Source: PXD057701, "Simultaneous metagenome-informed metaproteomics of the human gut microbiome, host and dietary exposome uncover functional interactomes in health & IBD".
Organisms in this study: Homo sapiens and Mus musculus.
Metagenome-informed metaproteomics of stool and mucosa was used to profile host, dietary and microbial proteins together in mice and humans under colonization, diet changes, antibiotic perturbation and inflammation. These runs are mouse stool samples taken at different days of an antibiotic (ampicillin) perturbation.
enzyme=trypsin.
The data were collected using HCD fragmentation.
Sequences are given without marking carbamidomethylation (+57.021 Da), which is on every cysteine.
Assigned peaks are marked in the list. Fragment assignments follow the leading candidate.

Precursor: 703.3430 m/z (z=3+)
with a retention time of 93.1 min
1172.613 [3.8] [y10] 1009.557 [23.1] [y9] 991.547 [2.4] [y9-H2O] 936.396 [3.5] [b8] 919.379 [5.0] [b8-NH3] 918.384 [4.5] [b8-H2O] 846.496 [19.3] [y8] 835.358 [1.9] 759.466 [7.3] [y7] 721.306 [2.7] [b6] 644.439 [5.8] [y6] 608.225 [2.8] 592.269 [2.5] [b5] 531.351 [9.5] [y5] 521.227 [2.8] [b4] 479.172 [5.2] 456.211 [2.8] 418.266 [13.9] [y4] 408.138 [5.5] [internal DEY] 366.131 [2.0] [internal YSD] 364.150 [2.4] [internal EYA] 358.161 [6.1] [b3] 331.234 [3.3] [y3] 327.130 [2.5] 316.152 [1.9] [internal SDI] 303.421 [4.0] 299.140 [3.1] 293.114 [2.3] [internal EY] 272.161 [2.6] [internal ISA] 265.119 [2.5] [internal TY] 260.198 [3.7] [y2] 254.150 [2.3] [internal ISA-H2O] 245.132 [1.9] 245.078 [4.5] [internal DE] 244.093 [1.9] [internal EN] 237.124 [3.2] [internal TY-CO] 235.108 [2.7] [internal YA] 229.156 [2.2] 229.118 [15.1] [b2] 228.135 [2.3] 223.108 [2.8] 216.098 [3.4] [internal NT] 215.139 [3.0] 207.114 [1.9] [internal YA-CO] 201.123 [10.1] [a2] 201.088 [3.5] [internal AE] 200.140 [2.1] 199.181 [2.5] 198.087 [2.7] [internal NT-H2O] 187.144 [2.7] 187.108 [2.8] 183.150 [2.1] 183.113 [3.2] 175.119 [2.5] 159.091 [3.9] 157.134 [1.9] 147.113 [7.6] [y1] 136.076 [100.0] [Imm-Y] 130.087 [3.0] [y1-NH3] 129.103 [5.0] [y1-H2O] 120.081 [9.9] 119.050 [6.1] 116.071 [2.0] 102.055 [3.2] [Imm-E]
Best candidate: IDEYAENTYYSDIISALK 99%
Formula: C95H142N20O34 | Cleavages seen: 15 of 17 | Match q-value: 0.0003 | Neutral mass: 2107.007 Da